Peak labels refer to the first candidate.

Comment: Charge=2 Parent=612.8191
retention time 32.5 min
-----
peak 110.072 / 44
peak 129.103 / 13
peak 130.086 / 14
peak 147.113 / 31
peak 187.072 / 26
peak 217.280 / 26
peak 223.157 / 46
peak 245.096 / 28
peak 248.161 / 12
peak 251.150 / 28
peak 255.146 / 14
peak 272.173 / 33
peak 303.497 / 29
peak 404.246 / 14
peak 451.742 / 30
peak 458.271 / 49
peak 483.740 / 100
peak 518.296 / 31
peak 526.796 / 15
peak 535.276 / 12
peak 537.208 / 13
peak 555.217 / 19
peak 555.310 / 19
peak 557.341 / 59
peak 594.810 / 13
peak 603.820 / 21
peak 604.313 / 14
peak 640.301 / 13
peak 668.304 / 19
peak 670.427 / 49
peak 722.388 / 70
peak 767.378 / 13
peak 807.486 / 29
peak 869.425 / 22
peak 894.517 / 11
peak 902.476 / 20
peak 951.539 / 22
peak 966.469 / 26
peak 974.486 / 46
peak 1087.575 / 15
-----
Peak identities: y2 +PR at 272.173, y4 +SV at 458.271, y5 +V at 557.341, y6 +L at 670.427, y7 +H at 807.486, y7²⁺ at 404.246, y8 +S at 894.517, y9 +G at 951.539, y10²⁺ +T at 526.796, y11²⁺ +G at 555.310, b6 at 555.217, b7 +L at 668.304, y2-NH3 at 255.146, b6-H2O at 537.208, precursor-H2O²⁺ at 603.820, precursor-NH3²⁺ at 604.313, int(HL-CO) at 223.157, int(HL) at 251.150, immonium H at 110.072
Rank 1: DGTGSHLVSVPR
Probability: 99%
Precursor error: -1.8 ppm
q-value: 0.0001
Taxon: Drosophila melanogaster
Probable co-eluting peptide: EGAPM(+15.99)GFGSGAVK [z=2] - y1 at 147.113, b2 at 187.072, y6 at 518.296, y8 at 722.388, y9 at 869.425, y10 at 966.469

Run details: The sample was obtained from Drosophila melanogaster. Conditions of this sample: material: cultured cells; medium: Schneider's Drosophila medium; time: 48 h. The digestion used trypsin. Instrument = Q Exactive HF; fragmentation = HCD.